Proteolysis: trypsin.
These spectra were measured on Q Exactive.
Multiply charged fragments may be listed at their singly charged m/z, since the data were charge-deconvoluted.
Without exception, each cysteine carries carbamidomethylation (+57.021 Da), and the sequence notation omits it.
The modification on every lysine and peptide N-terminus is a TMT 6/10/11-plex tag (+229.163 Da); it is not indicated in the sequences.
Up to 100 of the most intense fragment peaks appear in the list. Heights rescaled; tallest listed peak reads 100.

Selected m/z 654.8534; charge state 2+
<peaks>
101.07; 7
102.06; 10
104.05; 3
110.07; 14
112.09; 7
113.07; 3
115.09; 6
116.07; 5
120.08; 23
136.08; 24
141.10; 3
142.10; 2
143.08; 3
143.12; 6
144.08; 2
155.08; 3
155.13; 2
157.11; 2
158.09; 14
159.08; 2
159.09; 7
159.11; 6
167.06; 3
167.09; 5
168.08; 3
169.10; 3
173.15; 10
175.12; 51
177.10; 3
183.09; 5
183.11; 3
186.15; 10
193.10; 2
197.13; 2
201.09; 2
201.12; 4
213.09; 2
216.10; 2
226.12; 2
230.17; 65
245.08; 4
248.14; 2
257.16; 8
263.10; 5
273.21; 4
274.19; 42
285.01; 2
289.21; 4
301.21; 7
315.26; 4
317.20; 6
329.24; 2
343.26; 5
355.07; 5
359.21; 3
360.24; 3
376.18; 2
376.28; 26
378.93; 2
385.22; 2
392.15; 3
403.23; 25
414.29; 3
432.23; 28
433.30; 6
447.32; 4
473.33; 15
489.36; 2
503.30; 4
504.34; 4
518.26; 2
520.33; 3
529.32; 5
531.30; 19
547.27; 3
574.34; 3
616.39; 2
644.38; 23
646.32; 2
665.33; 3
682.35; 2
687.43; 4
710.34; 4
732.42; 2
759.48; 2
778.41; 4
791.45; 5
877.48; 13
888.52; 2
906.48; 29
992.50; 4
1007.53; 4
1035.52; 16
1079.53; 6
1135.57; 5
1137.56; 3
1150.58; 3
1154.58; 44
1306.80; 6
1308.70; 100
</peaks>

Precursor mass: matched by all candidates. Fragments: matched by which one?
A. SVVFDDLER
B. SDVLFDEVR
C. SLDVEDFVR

B, i.e. SDVLFDEVR.

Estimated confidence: confident
What each peak is: 175.12 y1 +R | 274.19 y2 +V | 403.23 y3 +E | 518.26 y4 +D | 665.33 y5 +F | 778.41 y6 +L | 877.48 y7 +V | 992.50 y8 +D | 317.20 b1 +S | 432.23 b2 +D | 531.30 b3 +V | 644.38 b4 +L | 791.45 b5 +F | 906.48 b6 +D | 1035.52 b7 +E | 157.11 y1-H2O | 158.09 y1-NH3 | 257.16 y2-NH3 | 385.22 y3-H2O | 289.21 a1 | 503.30 a3 | 616.39 a4 | 1007.53 a7 | 1308.70 p | 392.15 internal FDE | 102.06 immonium E | 112.09 immonium R-NH3 | 120.08 immonium F | 230.17 whole tag